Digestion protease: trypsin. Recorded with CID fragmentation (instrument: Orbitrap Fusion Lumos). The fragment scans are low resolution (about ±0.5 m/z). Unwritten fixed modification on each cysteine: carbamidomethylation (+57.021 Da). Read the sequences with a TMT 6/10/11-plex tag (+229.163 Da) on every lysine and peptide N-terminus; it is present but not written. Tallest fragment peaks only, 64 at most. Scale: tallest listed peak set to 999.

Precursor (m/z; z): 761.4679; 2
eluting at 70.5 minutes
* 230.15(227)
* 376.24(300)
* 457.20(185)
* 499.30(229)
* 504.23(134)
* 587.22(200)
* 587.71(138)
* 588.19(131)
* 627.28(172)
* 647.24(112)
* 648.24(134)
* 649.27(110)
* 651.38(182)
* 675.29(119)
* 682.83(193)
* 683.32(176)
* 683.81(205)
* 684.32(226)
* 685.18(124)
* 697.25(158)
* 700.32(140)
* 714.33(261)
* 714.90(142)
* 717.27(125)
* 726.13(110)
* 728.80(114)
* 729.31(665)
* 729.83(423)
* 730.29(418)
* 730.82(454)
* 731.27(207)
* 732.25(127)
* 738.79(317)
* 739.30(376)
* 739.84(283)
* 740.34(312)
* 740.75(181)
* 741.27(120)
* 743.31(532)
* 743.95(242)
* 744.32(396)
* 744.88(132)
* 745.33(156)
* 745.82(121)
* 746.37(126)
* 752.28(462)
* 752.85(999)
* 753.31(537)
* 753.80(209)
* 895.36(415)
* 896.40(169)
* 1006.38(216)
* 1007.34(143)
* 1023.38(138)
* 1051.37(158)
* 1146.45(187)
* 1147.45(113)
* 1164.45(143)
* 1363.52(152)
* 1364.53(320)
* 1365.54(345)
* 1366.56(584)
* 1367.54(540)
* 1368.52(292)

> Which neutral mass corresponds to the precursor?
1520.921 Da, from (m/z − 1.00728) × 2.

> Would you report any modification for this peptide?
No modification to report.

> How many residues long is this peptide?
8 residues.

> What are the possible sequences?
  LRQPFFQK - 95%

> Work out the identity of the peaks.
- 376.24: y1
- 499.30: b2
- 504.23: y2
- 627.28: b3
- 651.38: y3
- 752.85: prec-H2O 2+
- 753.31: prec-NH3 2+
- 895.36: y5
- 896.40: y5 13C
- 1023.38: y6
- 1146.45: b7
- 1147.45: b7 13C

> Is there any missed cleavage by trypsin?
1, C-terminal to R2.

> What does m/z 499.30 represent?
m/z 499.30 is identified as b2, representing the first 2 residues (LR), charge 1+.

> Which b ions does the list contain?
b2, b3 and b7.